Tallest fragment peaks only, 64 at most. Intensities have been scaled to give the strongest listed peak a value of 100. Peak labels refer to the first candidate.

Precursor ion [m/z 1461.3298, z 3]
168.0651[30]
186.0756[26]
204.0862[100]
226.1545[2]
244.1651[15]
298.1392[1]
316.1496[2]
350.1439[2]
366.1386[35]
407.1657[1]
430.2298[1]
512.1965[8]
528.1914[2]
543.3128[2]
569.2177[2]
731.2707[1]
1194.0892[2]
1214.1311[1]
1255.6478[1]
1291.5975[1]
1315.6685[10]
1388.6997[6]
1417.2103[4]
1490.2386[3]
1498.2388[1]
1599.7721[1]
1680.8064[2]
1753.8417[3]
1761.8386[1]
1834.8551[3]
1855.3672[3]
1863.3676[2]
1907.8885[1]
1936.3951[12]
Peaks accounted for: no assignments
Plausible peptides: none found
Measured neutral mass: 4380.968 Da

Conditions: The sample was digested using trypsin. For these spectra the fragmentation method was HCD.